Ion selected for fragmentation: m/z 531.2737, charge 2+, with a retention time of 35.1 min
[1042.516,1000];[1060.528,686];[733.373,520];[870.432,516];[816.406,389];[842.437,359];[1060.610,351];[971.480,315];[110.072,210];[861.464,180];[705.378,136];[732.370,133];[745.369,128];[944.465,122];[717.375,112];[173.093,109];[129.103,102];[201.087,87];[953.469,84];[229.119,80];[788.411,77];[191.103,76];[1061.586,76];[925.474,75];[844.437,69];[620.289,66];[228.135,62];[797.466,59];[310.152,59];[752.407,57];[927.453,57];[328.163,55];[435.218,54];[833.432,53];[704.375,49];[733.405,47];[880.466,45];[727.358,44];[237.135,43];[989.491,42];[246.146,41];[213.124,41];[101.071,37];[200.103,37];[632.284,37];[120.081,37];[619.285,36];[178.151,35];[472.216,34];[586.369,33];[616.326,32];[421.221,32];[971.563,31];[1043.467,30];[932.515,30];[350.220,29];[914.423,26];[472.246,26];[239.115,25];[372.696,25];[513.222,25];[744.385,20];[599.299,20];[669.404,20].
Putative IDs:
- AEQM[Oxidation]RLAQV, 99%
Modifications: oxidation on M4; Monoisotopic mass: 1060.5335 Da; Bond coverage: 7 of 8; Source protein: Ubiquitin-associated protein 2 (UBAP2, Q5T6F2); Position in protein: 36-44; Taxon: Homo sapiens; Measured neutral mass: 1060.533 Da; Residues whose order the peaks leave open: A1-E2
Explained peaks: y2 +QV = 246.15, y5 +RLA = 586.37, y6 +M[Oxidation] = 733.41, y7 +Q = 861.46, b2 +AE = 201.09, b5 +QM[Oxidation]R = 632.28, b6 +L = 745.37, b7 +A = 816.41, b8 +Q = 944.47, y2-H2O = 228.14, y2-NH3 = 229.12, y6-CH4SO = 669.40, y7-CH4SO = 797.47, y7-NH3 = 844.44, b6-H2O = 727.36, b7-CH4SO = 752.41, b8-CH4SO = 880.47, a2 = 173.09, a6 = 717.38, a7 = 788.41, imm(Q) = 101.07
Probable second peptide in the scan: AERDFIHTA/2 at m/z 530.26, with y2 = 191.10, y3 = 328.16, b4 = 472.22, b5 = 619.29, b6 = 732.37

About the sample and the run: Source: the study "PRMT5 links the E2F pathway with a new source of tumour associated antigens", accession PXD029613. Taxon: Homo sapiens. The sample: strain: HCT116; material: colon cancer cells. No protease was used to prepare these peptides. Acquisition instrument: Orbitrap Fusion Lumos.